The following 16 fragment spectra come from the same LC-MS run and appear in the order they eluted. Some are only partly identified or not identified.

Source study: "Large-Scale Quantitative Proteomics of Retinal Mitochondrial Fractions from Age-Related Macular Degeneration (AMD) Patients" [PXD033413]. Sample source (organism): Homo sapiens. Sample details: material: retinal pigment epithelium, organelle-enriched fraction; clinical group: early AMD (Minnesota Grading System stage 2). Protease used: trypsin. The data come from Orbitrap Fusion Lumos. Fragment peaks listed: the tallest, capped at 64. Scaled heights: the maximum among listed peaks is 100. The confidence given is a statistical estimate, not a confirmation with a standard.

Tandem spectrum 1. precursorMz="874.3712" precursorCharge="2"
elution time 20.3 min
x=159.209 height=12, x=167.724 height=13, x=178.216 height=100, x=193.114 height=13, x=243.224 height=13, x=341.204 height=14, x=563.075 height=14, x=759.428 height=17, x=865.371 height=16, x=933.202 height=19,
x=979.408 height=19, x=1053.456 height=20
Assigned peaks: 1053.456 [b9+], 865.371 [parent-H2O++]
Proposed sequence: SEMHREPADTTEGC[+57.0215]K
ID confidence: tentative

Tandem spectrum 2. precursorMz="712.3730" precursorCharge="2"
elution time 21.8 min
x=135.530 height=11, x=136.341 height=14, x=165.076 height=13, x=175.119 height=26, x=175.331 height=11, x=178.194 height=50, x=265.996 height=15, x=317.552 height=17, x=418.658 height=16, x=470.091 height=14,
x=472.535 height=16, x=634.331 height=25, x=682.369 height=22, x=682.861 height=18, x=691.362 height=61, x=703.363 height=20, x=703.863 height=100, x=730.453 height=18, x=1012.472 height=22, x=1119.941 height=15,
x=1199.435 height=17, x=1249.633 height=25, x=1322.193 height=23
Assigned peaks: no assignments
Proposed sequence: unidentified

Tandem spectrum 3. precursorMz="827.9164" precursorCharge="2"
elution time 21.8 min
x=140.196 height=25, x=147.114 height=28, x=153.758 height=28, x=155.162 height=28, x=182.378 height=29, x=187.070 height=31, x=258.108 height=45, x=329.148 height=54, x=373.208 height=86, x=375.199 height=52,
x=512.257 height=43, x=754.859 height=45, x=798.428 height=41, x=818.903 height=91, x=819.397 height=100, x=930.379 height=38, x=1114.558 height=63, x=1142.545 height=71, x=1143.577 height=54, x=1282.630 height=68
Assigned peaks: 147.114 [y1+ +K], 373.208 [y3+ +PE], 798.428 [y7+], 187.070 [b2+ +DA], 258.108 [b3+ +A], 329.148 [b4+ +A], 1282.630 [b13+], 754.859 [b15++ +PE], 818.903 [parent-H2O++], 819.397 [parent-NH3++]
Proposed sequence: DAAAAKEEAPKAEPEK
ID confidence: fairly confident
PTMs: none
Chemical formula: C70H115N19O27
Precursor error: -1.7 ppm
Bond coverage: 6 of 15
Source protein: Brain acid soluble protein 1 (BASP1, P80723)

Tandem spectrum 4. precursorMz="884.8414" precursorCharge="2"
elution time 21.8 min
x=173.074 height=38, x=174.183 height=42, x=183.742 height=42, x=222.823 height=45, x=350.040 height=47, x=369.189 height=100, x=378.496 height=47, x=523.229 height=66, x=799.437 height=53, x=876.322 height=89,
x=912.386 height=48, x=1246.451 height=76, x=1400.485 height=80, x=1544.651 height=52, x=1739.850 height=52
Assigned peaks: 523.229 [y4+], 1400.485 [y13+], 369.189 [b3+ +RPD], 1246.451 [b12+], 876.322 [parent-NH3++]
Proposed sequence: RPDGC[+57.0215]GVC[+57.0215]GGDDSTC[+57.0215]R
ID confidence: tentative

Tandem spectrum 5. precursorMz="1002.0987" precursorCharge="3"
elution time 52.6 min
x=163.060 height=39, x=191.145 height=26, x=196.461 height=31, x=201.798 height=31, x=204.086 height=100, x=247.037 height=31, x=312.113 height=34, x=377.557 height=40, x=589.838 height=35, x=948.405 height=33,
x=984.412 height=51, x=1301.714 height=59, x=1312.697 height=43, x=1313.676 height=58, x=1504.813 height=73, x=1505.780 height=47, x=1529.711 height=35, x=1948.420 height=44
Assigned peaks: no assignments
Proposed sequence: unidentified

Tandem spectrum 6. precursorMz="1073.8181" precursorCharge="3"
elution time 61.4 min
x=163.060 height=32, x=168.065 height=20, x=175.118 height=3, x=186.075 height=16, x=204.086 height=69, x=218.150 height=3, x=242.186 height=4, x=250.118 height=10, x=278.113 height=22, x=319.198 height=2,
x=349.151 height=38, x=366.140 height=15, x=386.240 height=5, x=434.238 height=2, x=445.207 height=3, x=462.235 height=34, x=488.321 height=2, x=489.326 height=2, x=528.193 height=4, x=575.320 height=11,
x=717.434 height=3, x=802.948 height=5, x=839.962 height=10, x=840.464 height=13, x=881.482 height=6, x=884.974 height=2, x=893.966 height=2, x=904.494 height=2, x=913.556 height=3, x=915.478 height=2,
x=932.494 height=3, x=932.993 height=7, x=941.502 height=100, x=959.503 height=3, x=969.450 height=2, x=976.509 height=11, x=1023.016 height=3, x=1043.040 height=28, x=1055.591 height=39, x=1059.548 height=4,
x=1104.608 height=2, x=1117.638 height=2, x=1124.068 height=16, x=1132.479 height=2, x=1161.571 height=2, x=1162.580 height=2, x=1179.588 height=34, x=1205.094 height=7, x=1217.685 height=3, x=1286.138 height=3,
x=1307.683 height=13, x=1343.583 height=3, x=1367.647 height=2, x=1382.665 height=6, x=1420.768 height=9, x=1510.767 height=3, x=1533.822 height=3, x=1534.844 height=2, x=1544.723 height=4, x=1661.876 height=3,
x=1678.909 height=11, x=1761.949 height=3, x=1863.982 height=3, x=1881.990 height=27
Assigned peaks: no assignments
Proposed sequence: no peptide assigned

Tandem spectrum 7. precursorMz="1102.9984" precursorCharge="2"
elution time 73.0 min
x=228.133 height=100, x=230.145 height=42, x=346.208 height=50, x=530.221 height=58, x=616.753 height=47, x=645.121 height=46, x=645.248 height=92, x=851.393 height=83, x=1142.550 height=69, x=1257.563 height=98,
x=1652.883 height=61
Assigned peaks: 851.393 [y7+], 1142.550 [y9+ +YK], 1257.563 [y10+ +D], 228.133 [b2+ +LN]
Proposed sequence: LNFNADC[+57.0215]LDYKDQTSSWK
ID confidence: tentative

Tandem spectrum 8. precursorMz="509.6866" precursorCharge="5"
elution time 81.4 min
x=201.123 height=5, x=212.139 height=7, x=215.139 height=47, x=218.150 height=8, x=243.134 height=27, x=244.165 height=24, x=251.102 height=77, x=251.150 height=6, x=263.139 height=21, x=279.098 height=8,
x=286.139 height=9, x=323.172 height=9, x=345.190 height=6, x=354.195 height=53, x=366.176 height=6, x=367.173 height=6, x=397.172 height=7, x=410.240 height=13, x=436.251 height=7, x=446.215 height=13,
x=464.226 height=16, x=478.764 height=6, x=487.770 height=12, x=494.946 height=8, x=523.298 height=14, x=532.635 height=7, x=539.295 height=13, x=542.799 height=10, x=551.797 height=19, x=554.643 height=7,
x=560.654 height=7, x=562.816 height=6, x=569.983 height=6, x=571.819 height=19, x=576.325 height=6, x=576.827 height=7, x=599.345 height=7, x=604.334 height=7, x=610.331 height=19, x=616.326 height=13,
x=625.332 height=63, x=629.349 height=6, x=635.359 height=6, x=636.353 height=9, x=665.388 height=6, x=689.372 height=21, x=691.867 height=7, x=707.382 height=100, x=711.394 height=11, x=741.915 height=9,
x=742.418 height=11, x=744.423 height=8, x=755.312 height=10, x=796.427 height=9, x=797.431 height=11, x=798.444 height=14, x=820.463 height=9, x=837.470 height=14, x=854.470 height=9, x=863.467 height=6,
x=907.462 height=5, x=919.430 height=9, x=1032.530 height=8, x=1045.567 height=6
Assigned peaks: no assignments
Proposed sequence: no confident match

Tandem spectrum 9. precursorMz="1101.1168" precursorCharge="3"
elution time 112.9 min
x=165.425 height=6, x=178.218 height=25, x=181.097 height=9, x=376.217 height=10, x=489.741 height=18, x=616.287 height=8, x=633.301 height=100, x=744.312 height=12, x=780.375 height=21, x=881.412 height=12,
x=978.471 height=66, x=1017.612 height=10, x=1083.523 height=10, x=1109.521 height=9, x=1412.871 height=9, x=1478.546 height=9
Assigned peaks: 376.217 [y3+ +TQK], 633.301 [y5+ +PC[+57.0215]], 780.375 [y6+ +F], 881.412 [y7+ +T], 978.471 [y8+ +P], 489.741 [y8++], 1109.521 [y9+ +M], 744.312 [b9+], 616.287 [y5-NH3+]
Proposed sequence: SAGGDGDALC[+57.0215]VTEEDLAGDDEDMPTFPC[+57.0215]TQK
ID confidence: tentative

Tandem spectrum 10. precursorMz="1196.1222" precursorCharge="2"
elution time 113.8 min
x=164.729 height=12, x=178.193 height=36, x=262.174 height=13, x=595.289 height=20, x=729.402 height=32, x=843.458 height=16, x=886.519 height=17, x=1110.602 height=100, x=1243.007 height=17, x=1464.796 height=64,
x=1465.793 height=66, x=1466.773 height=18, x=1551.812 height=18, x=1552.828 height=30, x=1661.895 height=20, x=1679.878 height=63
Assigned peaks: 729.402 [y6+], 843.458 [y7+ +N], 1110.602 [y10+ +PGL], 1464.796 [y14+], 1551.812 [y15+ +S], 1679.878 [y17+ +GA], 1661.895 [y17-H2O+], 595.289 [b8-H2O+], 1465.793 [y14+ isotope], 1552.828 [y15+ isotope]
Proposed sequence: GGVGEAAAVGASPASVPGLNPTLGWR
ID confidence: tentative

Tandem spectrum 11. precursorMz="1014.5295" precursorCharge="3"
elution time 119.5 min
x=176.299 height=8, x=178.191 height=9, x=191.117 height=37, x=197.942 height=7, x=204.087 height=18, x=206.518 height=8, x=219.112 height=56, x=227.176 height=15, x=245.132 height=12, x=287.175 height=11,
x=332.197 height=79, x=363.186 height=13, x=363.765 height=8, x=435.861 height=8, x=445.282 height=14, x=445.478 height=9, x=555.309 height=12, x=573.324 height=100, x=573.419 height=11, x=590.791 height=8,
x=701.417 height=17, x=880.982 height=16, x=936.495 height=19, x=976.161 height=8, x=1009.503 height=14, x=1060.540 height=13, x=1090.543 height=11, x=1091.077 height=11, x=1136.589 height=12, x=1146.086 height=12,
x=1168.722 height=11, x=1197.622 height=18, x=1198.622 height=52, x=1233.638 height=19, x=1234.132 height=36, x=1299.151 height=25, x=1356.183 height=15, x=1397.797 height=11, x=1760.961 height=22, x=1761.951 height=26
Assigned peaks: 363.186 [y3+ +SEK], 573.324 [y5+ +PI], 701.417 [y6+ +K], 1168.722 [y11+], 1397.797 [y13+ +ND], 1760.961 [y16+ +PHE], 880.982 [y16++], 1233.638 [y22++], 1299.151 [y23++ +M], 219.112 [b2+ +AF], 332.197 [b3+ +L], 445.282 [b4+ +L], 555.309 [y5-H2O+], 936.495 [y17-NH3++], 1146.086 [y20-NH3++], 191.117 [a2+], 227.176 [int. LL], 245.132 [int. LM], 1234.132 [y22++ isotope], 1761.951 [y16+ isotope]
Proposed sequence: AFLLMASQYQQPHENDVAALLKPISEK
ID confidence: fairly confident
PTMs: none
Chemical formula: C137H217N35O41S
Precursor error: -0.8 ppm
Bond coverage: 10 of 26
Source protein: Adenylyl cyclase-associated protein 2 (CAP2, P40123)

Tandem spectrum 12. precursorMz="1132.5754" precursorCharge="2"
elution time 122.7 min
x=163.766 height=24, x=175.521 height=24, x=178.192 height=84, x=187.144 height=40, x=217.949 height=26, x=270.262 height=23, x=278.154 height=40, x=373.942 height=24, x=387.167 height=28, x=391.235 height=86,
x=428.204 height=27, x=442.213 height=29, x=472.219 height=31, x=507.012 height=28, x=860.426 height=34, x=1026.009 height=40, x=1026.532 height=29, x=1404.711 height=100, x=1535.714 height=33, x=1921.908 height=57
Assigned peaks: 278.154 [y2+ +MK], 391.235 [y3+ +I], 1404.711 [y12+], 1921.908 [y17+], 860.426 [b8+], 187.144 [a2+], 387.167 [int. PGTM]
Proposed sequence: TLKPGTMMPEAFLQEAQIMK
ID confidence: tentative

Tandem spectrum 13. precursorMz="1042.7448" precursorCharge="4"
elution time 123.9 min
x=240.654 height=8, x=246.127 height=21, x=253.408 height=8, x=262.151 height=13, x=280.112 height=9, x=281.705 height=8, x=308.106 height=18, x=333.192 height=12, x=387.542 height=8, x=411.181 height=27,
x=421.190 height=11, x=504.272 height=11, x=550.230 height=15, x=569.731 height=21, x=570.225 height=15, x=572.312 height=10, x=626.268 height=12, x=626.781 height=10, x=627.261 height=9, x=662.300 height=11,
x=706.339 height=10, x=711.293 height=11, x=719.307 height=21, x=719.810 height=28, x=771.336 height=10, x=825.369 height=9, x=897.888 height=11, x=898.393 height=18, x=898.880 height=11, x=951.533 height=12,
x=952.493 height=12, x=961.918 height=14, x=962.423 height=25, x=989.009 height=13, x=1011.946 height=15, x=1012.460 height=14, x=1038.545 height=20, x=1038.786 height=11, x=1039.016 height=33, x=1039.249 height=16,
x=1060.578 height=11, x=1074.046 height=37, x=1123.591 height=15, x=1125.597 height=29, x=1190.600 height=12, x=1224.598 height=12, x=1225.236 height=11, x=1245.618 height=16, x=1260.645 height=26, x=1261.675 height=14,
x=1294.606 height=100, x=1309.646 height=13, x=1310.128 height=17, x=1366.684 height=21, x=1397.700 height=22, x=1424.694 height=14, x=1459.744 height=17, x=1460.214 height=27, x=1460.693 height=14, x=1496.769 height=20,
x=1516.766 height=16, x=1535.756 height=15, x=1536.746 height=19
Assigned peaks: 262.151 [y2+ +SR], 504.272 [y4+ +IE], 706.339 [y6+ +SD], 1060.578 [y9+ +LQI], 1260.645 [y11+ +AE], 1397.700 [y12+ +H], 952.493 [y17++], 1038.545 [y19++ +TA], 1074.046 [y20++ +A], 1123.591 [y21++ +V], 1309.646 [y24++ +EDQ], 411.181 [b3+ +C[+57.0215]IH], 569.731 [b10++], 626.268 [b11++ +L], 719.307 [b13++ +AD], 897.888 [b16++ +LED], 961.918 [b17++ +Q], 1516.766 [y13-H2O+], 246.127 [a2+], 719.810 [b13++ isotope], 898.393 [b16++ isotope], 962.423 [b17++ isotope]
Proposed sequence: C[+57.0215]IHSGTDETHLADLEDQVATAAAQVHHAELQISDIESR
ID confidence: fairly confident
PTMs: carbamidomethylation on C1
Chemical formula: C173H275N53O65S
Precursor error: -1.5 ppm
Bond coverage: 16 of 37
Source protein: Rab effector MyRIP (MYRIP, Q8NFW9)
Likely co-fragmented peptide: C[+57.0215]FIEEIPDETMVIGNYR [z=2] - 308.106 [b2+], 421.190 [b3+], 550.230 [b4+], 1294.606 [y11+], 1536.746 [y13+]

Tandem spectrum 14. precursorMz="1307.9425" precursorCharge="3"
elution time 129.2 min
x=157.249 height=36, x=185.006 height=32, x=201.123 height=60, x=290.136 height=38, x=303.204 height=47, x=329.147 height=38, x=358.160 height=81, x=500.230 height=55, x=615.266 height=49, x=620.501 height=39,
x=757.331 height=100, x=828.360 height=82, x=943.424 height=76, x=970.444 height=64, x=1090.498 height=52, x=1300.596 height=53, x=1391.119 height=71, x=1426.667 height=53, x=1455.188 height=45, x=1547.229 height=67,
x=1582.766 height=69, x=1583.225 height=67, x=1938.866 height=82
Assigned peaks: no assignments
Proposed sequence: unknown
Seems to contain ions of: DLEAADAAALQAGNGEEEILPHC[+57.0215]NLQVFTYTC[+57.0215]DVGK [z=3] - 303.204 [y3+], 358.160 [b3+], 615.266 [b6+], 757.331 [b8+], 943.424 [y8+]

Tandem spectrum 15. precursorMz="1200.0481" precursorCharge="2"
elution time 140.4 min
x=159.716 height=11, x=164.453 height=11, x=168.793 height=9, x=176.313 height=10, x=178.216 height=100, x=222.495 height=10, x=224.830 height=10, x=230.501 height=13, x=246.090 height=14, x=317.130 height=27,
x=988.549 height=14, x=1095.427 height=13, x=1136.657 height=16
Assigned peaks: 988.549 [y9+], 246.090 [b2+ +NM], 317.130 [b3+ +A], 1095.427 [b9+]
Proposed sequence: NMALFEEEMDSNPMVSSLLNK
ID confidence: tentative

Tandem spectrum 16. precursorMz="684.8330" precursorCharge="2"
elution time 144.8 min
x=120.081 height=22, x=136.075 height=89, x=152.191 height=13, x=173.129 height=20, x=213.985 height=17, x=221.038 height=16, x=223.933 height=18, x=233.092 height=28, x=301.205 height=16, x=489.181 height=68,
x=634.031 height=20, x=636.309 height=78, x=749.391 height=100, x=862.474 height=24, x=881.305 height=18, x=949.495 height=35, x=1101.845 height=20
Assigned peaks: 749.391 [b7+]
Proposed sequence: GTPMHPKERC[+57.0215]R
ID confidence: tentative